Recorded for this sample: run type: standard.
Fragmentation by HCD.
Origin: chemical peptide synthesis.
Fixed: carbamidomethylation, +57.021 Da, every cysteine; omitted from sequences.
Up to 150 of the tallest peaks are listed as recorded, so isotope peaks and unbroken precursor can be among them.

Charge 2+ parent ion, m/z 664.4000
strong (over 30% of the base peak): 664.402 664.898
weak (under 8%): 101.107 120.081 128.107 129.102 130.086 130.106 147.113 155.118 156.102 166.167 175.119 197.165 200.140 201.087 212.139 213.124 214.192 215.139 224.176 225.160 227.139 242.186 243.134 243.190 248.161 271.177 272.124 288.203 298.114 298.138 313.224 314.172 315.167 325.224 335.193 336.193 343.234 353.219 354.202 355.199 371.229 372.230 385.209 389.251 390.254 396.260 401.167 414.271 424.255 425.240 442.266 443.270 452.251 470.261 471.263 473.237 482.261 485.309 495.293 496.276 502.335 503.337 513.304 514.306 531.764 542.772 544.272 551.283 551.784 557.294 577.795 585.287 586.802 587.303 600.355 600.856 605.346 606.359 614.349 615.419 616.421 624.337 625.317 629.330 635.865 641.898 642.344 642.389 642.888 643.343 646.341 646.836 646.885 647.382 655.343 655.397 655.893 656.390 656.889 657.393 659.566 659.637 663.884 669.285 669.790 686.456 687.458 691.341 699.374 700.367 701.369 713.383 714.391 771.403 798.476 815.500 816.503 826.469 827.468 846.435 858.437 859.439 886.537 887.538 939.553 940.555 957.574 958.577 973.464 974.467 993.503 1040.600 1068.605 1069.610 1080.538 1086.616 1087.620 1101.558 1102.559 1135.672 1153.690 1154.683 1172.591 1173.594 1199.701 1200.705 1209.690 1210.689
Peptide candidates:
1. KLEAAEALLTLR: firm
PTMs: none
Calculated mass: 1326.7871 Da
Matched intensity: 92%
Peak assignments:
* 664.402 = prec 2+
* 664.898 = prec 2+ isotope
* 655.893 = prec-NH3 2+
* 1086.616 = y10
* 1199.701 = y11
* 656.390 = prec-NH3 2+ isotope
* 957.574 = y9
* 886.537 = y8
* 686.456 = y6
* 815.500 = y7
* 1087.620 = y10 isotope
* 242.186 = b2
* 655.397 = prec-H2O 2+
* 371.229 = b3
* 1200.705 = y11 isotope
* 513.304 = b5
* 442.266 = b4
* 502.335 = y4
* 389.251 = y3
* 615.419 = y5
* 958.577 = y9 isotope
* 642.344 = b6
* 887.538 = y8 isotope
* 816.503 = y7 isotope
* 175.119 = y1
* 713.383 = b7
* 826.469 = b8
* 687.458 = y6 isotope
* 939.553 = b9
* 353.219 = b3-H2O
* 224.176 = b2-H2O
* 225.160 = b2-NH3
* 288.203 = y2
* 616.421 = y5 isotope
* 643.343 = b6 isotope
* 485.309 = y4-NH3
* 243.134 = internal-LE
* 354.202 = b3-NH3
* 600.355 = y11 2+
* 414.271 = a4
* 314.172 = internal-LEA
* 372.230 = b3 isotope
* 940.555 = b9 isotope
* 425.240 = b4-NH3
* 827.468 = b8 isotope
* 1040.600 = b10
* 656.889 = prec-NH3 2+ 2nd isotope
* 514.306 = b5 isotope
* 385.209 = internal-LEAA
* 657.393 = prec-NH3 2+ 3rd isotope
* 1153.690 = b11
* 443.270 = b4 isotope
* 600.856 = y11 2+ isotope
* 503.337 = y4 isotope
* 624.337 = b6-H2O
* 243.190 = b2 isotope
* 1068.605 = y10-H2O
* 424.255 = b4-H2O
* 496.276 = b5-NH3
* 272.124 = internal-EAA
* 614.349 = a6
* 215.139 = internal-LT
* 390.254 = y3 isotope
* 214.192 = a2
* 714.391 = b7 isotope
* 625.317 = b6-NH3
* 271.177 = y2-NH3
* 401.167 = internal-EAAE
* 495.293 = b5-H2O
* 1135.672 = b11-H2O
* 1154.683 = b11 isotope
* 101.107 = a1
* 343.234 = a3
* 1069.610 = y10-H2O isotope
* 201.087 = internal-EA
* 798.476 = y7-NH3